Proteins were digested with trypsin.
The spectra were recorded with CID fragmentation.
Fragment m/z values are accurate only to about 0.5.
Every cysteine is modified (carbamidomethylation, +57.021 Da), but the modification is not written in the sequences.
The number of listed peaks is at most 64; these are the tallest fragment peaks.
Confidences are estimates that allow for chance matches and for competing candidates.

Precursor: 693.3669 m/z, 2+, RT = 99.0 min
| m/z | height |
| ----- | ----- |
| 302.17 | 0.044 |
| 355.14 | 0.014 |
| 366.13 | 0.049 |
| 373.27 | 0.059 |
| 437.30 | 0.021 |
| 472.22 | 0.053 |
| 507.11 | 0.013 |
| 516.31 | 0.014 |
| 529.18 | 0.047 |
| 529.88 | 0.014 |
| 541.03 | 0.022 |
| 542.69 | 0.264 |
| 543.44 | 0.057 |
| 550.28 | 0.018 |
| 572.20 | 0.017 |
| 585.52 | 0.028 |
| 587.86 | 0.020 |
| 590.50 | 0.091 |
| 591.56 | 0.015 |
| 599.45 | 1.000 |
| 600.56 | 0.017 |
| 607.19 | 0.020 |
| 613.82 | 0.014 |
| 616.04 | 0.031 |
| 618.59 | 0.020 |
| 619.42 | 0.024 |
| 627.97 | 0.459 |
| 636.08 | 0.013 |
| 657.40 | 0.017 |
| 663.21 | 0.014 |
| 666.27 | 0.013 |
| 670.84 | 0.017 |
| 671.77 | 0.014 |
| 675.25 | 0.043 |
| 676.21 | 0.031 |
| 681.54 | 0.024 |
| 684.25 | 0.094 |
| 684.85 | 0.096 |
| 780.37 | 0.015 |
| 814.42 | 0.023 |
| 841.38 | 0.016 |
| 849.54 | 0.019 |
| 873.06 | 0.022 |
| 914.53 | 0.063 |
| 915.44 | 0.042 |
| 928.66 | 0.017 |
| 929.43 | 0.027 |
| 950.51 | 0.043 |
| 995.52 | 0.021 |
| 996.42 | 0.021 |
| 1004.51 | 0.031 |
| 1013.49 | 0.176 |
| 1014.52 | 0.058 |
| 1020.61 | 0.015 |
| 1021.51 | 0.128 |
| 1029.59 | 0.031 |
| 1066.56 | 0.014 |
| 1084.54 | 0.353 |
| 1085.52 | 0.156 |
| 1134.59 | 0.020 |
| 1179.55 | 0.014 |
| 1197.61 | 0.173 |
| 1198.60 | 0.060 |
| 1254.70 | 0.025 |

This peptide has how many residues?
It contains 14 residues.

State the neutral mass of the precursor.
Neutral mass = 2 × (m/z − 1.00728) = 1384.719 Da.

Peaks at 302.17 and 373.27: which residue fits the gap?
The observed gap, 71.10, agrees with the residue mass of alanine (A), 71.04.

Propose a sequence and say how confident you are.
DAGINTDNIVALGL (99%)

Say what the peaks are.
m/z 302.17: y3
m/z 373.27: y4
m/z 472.22: y5
m/z 585.52: y6
m/z 684.25: precursor-H2O^2+
m/z 814.42: y8
m/z 914.53: b9
m/z 995.52: b10-H2O
m/z 1013.49: b10
m/z 1014.52: b10 13C
m/z 1029.59: y10
m/z 1084.54: b11
m/z 1085.52: b11 13C
m/z 1197.61: b12
m/z 1198.60: b12 13C
m/z 1254.70: b13

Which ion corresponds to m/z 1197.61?
For m/z 1197.61, the assignment is b12: the first 12 residues (DAGINTDNIVAL), charge 1+.

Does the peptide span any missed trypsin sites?
No missed sites.